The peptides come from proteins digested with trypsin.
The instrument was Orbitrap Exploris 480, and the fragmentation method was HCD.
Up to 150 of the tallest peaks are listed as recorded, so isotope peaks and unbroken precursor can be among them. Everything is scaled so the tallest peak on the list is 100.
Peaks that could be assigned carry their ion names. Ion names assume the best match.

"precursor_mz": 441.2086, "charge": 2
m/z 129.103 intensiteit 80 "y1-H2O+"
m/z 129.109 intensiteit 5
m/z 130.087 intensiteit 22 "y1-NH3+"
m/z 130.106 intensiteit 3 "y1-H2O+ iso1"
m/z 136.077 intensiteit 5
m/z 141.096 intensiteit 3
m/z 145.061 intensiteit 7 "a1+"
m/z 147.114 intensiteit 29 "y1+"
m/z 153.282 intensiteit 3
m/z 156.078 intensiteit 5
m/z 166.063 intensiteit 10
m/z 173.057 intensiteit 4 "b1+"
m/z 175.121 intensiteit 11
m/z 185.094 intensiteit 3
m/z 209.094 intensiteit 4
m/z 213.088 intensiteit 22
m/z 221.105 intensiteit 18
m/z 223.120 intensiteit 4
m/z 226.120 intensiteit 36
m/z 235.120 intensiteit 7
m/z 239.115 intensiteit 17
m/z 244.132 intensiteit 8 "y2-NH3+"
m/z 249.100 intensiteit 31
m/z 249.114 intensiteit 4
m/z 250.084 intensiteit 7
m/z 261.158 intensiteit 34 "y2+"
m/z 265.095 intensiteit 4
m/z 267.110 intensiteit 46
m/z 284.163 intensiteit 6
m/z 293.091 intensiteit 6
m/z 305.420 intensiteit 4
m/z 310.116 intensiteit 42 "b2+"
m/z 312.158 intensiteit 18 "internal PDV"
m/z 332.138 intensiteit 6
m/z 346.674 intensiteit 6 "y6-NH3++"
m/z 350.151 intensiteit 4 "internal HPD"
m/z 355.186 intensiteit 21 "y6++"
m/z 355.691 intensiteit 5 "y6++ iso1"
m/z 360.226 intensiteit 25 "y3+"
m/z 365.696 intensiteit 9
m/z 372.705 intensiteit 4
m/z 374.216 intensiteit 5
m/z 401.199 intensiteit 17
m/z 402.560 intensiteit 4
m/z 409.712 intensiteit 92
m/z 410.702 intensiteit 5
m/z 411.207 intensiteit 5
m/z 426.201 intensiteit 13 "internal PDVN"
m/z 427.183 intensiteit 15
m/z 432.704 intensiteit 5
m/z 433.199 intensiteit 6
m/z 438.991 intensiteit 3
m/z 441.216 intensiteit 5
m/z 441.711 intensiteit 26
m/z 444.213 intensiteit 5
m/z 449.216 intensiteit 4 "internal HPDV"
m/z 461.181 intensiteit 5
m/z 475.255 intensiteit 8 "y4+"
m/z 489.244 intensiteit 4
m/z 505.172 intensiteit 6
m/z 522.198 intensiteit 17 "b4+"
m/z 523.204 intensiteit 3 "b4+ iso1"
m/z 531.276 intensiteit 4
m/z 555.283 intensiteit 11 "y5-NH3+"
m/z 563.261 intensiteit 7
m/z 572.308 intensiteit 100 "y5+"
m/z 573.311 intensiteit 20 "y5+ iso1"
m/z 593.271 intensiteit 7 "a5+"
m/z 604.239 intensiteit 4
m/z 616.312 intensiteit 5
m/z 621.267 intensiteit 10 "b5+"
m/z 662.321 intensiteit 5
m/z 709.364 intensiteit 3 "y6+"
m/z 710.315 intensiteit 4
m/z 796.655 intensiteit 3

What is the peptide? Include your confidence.
- (carb)-EHPDVNK (fairly confident)